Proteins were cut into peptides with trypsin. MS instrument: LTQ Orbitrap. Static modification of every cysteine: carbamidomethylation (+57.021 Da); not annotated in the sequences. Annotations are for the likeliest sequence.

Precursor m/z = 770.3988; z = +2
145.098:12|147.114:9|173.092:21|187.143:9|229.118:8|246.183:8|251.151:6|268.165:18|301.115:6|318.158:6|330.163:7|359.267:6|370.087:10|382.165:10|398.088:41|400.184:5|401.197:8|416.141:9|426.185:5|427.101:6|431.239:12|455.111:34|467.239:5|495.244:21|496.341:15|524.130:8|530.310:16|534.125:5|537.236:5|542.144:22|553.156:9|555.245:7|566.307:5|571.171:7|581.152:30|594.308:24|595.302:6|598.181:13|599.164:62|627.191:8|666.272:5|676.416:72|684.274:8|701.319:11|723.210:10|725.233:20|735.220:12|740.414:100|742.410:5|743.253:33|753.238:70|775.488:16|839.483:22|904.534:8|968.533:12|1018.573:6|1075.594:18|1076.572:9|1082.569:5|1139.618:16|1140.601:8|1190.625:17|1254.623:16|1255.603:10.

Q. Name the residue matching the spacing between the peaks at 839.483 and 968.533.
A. That is a gap of 129.050, so it matches glutamate (E) (residue mass 129.043).

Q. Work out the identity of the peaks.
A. {"147.114": "y1", "246.183": "y2", "359.267": "y3", "740.414": "y6", "839.483": "y7", "968.533": "y8", "1082.569": "y9", "1254.623": "y11", "173.092": "b2", "701.319": "b7", "676.416": "y6-CH4SO", "775.488": "y7-CH4SO", "904.534": "y8-CH4SO", "1018.573": "y9-CH4SO", "1075.594": "y10-CH4SO", "1190.625": "y11-CH4SO", "268.165": "b3-H2O", "555.245": "b6-NH3", "145.098": "a2", "301.115": "internal GNE", "400.184": "internal LDGN", "416.141": "internal DGNE", "495.244": "internal PM[+15.9949]HL", "594.308": "internal PM[+15.9949]HLV"}

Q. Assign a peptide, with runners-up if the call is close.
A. ATLDGNEVPM[+15.9949]HLVK - 98%